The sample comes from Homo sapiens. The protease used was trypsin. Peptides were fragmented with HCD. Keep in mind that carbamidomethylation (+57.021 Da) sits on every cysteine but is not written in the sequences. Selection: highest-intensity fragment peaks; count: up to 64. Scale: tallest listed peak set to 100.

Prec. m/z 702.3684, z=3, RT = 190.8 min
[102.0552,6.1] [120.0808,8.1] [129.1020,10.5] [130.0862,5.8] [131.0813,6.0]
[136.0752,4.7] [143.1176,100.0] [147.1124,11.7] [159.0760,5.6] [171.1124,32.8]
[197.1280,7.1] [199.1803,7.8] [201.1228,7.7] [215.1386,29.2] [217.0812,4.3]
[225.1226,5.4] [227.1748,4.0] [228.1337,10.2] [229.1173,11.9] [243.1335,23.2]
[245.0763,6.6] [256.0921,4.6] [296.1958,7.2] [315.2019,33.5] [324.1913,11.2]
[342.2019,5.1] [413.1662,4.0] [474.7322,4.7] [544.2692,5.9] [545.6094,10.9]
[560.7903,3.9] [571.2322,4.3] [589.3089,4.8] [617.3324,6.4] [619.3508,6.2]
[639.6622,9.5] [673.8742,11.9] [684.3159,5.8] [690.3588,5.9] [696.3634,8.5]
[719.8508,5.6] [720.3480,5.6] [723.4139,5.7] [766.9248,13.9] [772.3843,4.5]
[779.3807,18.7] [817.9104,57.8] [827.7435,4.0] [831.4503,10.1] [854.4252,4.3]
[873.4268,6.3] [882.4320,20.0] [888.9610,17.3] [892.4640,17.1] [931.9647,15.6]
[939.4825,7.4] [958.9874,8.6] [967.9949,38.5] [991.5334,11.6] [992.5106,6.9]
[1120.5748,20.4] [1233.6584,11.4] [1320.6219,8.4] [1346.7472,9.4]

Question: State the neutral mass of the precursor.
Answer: 2104.083 Da [(m/z − 1.00728) × 3].

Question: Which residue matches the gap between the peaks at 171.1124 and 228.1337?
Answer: For a gap of 57.0213, the match is glycine (G), with residue mass 57.0215.

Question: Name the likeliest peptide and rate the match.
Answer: {"GLGTDESVLIEVLCTRTNK": "firm"}

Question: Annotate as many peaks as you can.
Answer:
- 102.0552: imm E
- 129.1020: y1-H2O
- 130.0862: y1-NH3
- 131.0813: y2^2
- 143.1176: a2
- 147.1124: y1
- 159.0760: GT internal
- 171.1124: b2
- 199.1803: LI-CO internal
- 201.1228: EV-CO internal
- 217.0812: TD internal
- 227.1748: LI internal
- 228.1337: b3
- 229.1173: EV internal
- 245.0763: DE internal
- 560.7903: y9^2
- 617.3324: y10^2
- 619.3508: y5
- 673.8742: y11^2
- 696.3634: precursor-H2O^3
- 723.4139: y12^2
- 766.9248: y13^2
- 779.3807: y6
- 831.4503: y14^2
- 854.4252: b9-H2O
- 888.9610: y15^2
- 892.4640: y7
- 939.4825: y16^2
- 958.9874: y17-H2O^2
- 967.9949: y17^2
- 991.5334: y8
- 1120.5748: y9
- 1233.6584: y10
- 1346.7472: y11
Looks chimeric with: ELVEPVSRFFEEVNDPAK, charge 3, m/z 702.36; its peaks: b2 243.1335, y3 315.2019, b3 342.2019, y5 544.2692, y7 772.3843